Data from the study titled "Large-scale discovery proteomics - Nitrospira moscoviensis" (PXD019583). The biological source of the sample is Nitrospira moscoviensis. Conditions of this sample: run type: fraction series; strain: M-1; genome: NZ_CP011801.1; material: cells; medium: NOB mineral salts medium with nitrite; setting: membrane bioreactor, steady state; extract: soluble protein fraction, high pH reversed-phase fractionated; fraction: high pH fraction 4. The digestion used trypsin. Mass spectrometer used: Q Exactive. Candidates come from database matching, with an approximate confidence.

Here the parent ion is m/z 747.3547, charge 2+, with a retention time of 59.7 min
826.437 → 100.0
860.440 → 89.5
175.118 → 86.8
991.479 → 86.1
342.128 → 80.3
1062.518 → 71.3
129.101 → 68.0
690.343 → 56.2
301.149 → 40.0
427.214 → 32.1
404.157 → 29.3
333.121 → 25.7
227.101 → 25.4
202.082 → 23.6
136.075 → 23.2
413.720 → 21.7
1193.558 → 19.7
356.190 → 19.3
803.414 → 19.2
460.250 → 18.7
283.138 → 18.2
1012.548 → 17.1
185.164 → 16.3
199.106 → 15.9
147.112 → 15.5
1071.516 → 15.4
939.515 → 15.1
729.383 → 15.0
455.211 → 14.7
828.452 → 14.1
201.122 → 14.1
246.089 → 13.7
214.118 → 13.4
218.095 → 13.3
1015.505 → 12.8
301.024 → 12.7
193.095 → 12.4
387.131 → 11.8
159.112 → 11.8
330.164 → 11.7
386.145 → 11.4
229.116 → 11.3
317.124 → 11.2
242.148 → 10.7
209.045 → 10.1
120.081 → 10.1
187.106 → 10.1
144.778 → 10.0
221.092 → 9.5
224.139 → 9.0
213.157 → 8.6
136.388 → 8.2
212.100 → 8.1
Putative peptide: VSNMAMGITEAVDR
Match confidence: very high, 99%
Also possible: nothing close
Mods: none
Chemical formula: C60H104N18O22S2
Calculated monoisotopic mass: 1492.7014 Da
Bonds covered: 9 of 13
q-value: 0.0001
From protein: Putative 2-oxoglutarate-Fe(II) oxygenase superfamily (NITMOv2_0492, A0A0K2G7K3)
Measured neutral mass: 1492.695 Da
Ion assignments: a2 = 159.112, y1 = 175.118, b2 = 187.106, b3-H2O = 283.138, b3 = 301.149, int. NMA = 317.124, int. SNM = 333.121, int. SNMA = 404.157, y4 = 460.250, y6 = 690.343, y7 = 803.414, y8 = 860.440, y9 = 991.479, y10 = 1062.518, y11 = 1193.558